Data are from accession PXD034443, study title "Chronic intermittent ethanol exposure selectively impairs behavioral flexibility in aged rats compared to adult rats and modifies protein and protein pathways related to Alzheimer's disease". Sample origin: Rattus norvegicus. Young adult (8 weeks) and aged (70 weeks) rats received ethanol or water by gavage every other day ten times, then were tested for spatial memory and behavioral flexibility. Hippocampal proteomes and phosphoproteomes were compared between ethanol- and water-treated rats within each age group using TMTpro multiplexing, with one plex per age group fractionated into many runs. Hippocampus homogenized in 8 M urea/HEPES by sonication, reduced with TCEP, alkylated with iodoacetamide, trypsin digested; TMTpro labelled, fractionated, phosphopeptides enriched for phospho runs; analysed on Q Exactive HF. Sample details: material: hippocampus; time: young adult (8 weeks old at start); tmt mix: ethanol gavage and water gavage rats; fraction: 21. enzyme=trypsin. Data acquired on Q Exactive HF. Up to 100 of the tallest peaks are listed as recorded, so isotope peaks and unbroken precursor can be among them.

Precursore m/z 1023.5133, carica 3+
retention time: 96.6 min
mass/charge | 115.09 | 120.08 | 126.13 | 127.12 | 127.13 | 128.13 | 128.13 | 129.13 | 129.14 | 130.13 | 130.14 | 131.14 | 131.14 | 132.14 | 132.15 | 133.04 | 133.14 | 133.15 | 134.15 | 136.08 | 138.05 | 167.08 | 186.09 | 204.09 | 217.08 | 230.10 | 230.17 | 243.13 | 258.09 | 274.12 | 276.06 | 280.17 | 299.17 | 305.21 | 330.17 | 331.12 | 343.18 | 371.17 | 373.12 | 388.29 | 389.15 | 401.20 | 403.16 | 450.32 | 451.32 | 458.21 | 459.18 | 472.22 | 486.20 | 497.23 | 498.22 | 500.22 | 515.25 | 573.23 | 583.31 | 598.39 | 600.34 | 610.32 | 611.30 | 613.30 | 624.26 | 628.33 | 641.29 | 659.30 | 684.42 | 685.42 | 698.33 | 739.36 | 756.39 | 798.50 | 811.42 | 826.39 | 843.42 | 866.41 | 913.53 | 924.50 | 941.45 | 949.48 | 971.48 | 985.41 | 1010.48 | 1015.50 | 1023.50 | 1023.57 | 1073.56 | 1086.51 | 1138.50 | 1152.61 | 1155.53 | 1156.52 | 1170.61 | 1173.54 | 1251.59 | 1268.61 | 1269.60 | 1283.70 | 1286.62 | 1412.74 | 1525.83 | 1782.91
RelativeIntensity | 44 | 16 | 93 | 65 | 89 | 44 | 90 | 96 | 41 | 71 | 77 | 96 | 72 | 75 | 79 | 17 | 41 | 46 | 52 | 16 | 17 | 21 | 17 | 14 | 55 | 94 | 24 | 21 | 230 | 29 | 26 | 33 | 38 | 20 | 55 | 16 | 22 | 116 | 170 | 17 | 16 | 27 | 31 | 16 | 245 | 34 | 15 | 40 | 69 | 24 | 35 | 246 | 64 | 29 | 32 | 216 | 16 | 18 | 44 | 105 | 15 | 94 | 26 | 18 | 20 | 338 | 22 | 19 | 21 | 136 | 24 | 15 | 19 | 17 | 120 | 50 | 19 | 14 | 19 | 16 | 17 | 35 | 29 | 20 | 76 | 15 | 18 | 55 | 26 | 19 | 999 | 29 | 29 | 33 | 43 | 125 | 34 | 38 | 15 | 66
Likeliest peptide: SEIANIQSGADSLPC(cam)LELPC(cam)DLSFK(tmtpro), 99%
Formula: C126[13C]7H215N31[15N]2O45S2 | Calculated mass: 3067.5167 Da | Precursor mass error: +0.5 ppm | Protein match: Reticulon-4 (Rtn4, Q9JK11) | Protein positions: 871-895 | Residues the ladder does not order: S1-E2, G9-A10, P14-C15
Peaks accounted for: y7 = 1170.61, y3 = 685.42, internal-PC(cam)LE = 500.22, y1 = 451.32, internal-PC(cam) = 258.09, y2 = 598.39, internal-PC(cam)D = 373.12, y4 = 798.50, y8 = 1283.70, y5 = 913.53, internal-LPC(cam) = 371.17, internal-PC(cam)LEL = 613.30, tag reporter = 131.14, tag reporter = 129.13, internal-PC(cam)-28 = 230.10, b6 = 628.33, tag reporter = 126.13, tag reporter = 128.13, tag reporter = 127.13, tag reporter = 132.15, tag reporter = 130.14, y6 = 1073.56, tag reporter = 132.14, tag reporter = 131.14, tag reporter = 130.13, internal-LPC(cam)D = 486.20, y12 = 1782.91, tag reporter = 127.12, b5 = 515.25, b2 = 217.08, b3 = 330.17, y7-18 = 1152.61, tag reporter = 134.15, tag reporter = 133.15, tag reporter = 128.13, b6-17 = 611.30, b13-17 = 1269.60, tag reporter = 133.14, tag reporter = 129.14, internal-IAN = 299.17, y9 = 1412.74, b5-17 = 498.22, internal-SLPC(cam) = 458.21, b13 = 1286.62, b13-18 = 1268.61, internal-C(cam)LE = 403.16, b12 = 1173.54, internal-PC(cam)DLS = 573.23, b4 = 401.20, internal-C(cam)D = 276.06, b12-18 = 1155.53, b5-18 = 497.23, internal-EI = 243.13, b7 = 756.39, cleaved tag = 305.21, b8 = 843.42, b10 = 971.48, b7-17 = 739.36, b6-18 = 610.32, immonium C(cam) = 133.04, internal-AN = 186.09, a6 = 600.34, immonium F = 120.08, internal-SGAD = 331.12, internal-C(cam)DL = 389.15, b11 = 1086.51, y10 = 1525.83, b8-17 = 826.39